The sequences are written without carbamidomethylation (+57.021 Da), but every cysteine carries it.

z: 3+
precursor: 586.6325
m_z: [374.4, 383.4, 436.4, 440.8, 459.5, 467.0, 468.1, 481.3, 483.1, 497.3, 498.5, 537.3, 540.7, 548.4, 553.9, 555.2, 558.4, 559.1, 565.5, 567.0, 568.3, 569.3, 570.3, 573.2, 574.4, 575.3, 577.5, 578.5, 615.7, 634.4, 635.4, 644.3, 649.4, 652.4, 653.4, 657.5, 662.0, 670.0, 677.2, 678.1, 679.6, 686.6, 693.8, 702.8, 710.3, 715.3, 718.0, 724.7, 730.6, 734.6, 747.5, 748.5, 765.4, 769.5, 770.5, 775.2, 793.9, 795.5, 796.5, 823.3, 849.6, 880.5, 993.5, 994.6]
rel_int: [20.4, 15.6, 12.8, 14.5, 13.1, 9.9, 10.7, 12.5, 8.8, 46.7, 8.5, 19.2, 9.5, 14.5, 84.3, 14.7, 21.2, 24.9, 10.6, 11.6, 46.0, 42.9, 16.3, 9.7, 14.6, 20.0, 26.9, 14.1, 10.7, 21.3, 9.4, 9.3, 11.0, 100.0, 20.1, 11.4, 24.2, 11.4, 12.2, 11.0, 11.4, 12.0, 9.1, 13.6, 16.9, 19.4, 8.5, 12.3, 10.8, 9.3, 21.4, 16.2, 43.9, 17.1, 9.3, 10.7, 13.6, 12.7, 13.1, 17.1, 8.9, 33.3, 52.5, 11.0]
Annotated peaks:
* 436.4 = y3+
* 440.8 = b8++
* 497.3 = b9++
* 537.3 = y4+
* 553.9 = b10++
* 634.4 = y5-H2O+
* 635.4 = y5-H2O+ 13C
* 652.4 = y5+
* 653.4 = y5+ 13C
* 662.0 = b12++
* 710.3 = b6+
* 724.7 = y13++
* 765.4 = y6+
* 823.3 = b7+
* 880.5 = b8+
* 993.5 = b9+
* 994.6 = b9+ 13C
Peptide call: FYGNDLLGLLDTNFR (0.99)
Mods: none
Explained intensity: 44%
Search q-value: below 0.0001
Protein match: Uncharacterized protein (A0A8W8KZA3)
Location: 160-174
Protein's organism: Magallana gigas
Observed mass: 1756.876 Da
Order not shown by the fragments: F1-Y2, G3-L6, N13-R15

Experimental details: The sample was prepared from Magallana gigas. The sample: material: gill mitochondria; extract: phosphoprotein-enriched mitochondrial proteins. Proteolytic enzyme: trypsin. Fragment masses are of low resolution, good to about 0.5 m/z.